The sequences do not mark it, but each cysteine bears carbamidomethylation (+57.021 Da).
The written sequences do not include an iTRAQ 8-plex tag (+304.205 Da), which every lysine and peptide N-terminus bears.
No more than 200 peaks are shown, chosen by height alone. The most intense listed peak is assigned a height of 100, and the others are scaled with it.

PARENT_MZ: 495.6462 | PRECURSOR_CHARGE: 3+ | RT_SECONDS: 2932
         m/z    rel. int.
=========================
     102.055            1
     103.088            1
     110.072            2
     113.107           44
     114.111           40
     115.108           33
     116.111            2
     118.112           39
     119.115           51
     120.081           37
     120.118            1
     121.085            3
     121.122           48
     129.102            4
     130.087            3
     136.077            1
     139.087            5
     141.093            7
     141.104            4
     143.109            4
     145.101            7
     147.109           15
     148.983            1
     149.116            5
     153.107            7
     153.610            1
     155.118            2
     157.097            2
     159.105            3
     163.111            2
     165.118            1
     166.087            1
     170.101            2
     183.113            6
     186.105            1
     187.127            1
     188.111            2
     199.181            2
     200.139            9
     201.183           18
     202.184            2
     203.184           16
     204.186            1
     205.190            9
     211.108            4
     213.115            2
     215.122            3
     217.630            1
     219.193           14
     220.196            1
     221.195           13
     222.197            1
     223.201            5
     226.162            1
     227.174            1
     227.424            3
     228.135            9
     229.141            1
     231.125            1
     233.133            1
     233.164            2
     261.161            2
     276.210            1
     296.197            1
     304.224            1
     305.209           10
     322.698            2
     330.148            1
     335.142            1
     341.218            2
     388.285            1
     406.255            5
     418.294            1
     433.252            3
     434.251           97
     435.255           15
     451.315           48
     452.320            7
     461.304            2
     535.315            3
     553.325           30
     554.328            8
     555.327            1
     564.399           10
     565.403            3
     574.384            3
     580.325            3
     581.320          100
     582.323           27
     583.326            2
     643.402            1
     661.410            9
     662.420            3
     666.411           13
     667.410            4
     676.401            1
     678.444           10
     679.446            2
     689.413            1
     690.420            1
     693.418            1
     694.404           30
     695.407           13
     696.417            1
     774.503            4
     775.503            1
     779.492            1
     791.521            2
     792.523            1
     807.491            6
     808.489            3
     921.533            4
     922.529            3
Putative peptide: EFILNLK
Probability correct: 98%
Also possible: -
Modified residues: only the fixed ones | Elemental formula: C56[13C]14H117N15[15N]2O17 | Calculated monoisotopic mass: 1483.9224 Da | Error: -3.8 ppm | Explained intensity: 75% | Backbone bonds with an ion: 6 of 6 | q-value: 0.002 | Observed mass: 1483.917 Da
Peak labels: y1 (451.32); y1(2+) (226.16); y2 (564.40); y3 (678.44); y4 (791.52); b1 (434.25); b2 (581.32); b3 (694.40); b4 (807.49); b5 (921.53); y3-17 (661.41); y4-17 (774.50); b3-18 (676.40); a1 (406.26); a2 (553.33); a3 (666.41); a4 (779.49); IL-28 internal (199.18); LN-28 internal (200.14); IL internal (227.17); LN internal (228.14); FI-28 internal (233.16); FI internal (261.16); ILN internal (341.22); imm E (102.06); whole tag (305.21); tag reporter (113.11); tag reporter (114.11); tag reporter (115.11); tag reporter (116.11); tag reporter (118.11); tag reporter (119.12); tag reporter (120.12); tag reporter (121.12); LN internal iso1 (229.14); b1 iso1 (435.26); y1 iso1 (452.32); a2 iso1 (554.33); a2 iso2 (555.33); y2 iso1 (565.40); b2 iso1 (582.32); b2 iso2 (583.33); y3-17 iso1 (662.42); a3 iso1 (667.41); y3 iso1 (679.45); b3 iso1 (695.41); b3 iso2 (696.42); y4-17 iso1 (775.50); y4 iso1 (792.52); b4 iso1 (808.49); b5 iso1 (922.53)

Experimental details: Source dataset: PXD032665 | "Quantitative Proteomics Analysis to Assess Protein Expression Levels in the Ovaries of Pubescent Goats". Material from Capra hircus was analysed. Recorded for this sample: strain: Anhui white goat; material: ovary; itraq mix: prepubertal and pubertal ovaries. The proteins underwent trypsin digestion. Spectrometer: Q Exactive HF.